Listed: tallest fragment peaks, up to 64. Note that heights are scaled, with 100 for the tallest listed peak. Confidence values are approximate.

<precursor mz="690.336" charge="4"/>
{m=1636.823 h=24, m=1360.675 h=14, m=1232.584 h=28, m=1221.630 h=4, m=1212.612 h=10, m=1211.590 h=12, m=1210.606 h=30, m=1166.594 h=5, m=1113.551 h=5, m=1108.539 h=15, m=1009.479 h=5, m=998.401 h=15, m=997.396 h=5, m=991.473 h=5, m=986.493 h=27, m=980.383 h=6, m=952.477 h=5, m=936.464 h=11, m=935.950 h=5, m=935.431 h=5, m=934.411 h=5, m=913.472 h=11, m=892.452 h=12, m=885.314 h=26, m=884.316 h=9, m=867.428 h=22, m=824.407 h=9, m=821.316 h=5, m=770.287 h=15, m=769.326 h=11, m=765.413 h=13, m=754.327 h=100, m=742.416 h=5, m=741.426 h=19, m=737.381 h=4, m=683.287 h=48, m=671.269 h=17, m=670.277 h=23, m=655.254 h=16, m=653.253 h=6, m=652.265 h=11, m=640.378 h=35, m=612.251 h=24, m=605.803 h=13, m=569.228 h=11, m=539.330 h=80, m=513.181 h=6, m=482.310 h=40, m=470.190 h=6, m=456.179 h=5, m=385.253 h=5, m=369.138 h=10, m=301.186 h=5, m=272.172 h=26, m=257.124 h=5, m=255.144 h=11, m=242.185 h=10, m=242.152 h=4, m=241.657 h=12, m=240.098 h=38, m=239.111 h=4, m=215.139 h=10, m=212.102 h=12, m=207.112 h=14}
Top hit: no confident match
Measured neutral mass: 2757.315 Da

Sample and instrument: The material is from Verticillium dahliae JR2. The sample: strain: JR2; material: mycelium; medium: simulated xylem medium; time: 2 days; extract: GFP pull-down eluate. Protease: trypsin. Acquired on Q Exactive HF. Peaks come from MaxQuant's processed lists, in which most multiply charged fragments are given as 1+.